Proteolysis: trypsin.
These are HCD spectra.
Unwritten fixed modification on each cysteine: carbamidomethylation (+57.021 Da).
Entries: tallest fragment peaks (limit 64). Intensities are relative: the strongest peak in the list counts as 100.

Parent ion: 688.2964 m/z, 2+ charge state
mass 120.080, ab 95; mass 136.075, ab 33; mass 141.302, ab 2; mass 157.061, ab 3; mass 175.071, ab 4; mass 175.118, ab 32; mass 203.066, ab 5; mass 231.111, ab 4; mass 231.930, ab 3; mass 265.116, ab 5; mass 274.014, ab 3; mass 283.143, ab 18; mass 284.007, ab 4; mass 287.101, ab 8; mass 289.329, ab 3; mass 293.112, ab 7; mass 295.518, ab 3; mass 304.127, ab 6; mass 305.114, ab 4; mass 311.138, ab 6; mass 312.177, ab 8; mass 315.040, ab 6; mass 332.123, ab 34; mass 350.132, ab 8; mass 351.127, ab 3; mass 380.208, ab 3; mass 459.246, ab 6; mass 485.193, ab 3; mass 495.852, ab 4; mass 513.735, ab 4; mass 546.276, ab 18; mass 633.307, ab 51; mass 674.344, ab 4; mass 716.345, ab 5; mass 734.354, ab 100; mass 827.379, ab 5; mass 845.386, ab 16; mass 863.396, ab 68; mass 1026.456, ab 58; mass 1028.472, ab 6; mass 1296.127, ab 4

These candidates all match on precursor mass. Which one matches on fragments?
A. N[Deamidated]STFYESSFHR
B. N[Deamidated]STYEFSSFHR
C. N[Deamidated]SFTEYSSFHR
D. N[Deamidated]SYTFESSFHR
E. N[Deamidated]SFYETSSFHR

E - N[Deamidated]SFYETSSFHR. The b and y ion matches total 6 for A, 6 for B, 9 for C, 6 for D and 11 for E.

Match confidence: near certain
Peak assignments: [(175.118, "y1+"), (312.177, "y2+"), (459.246, "y3+"), (546.276, "y4+"), (633.307, "y5+"), (734.354, "y6+"), (863.396, "y7+"), (1026.456, "y8+"), (513.735, "y8++"), (203.066, "b2+"), (350.132, "b3+"), (716.345, "y6-H2O+"), (845.386, "y7-H2O+"), (332.123, "b3-H2O+"), (175.071, "a2+"), (265.116, "internal YE-CO"), (283.143, "internal FY-CO"), (293.112, "internal YE"), (311.138, "internal FY"), (120.080, "immonium F"), (136.075, "immonium Y")]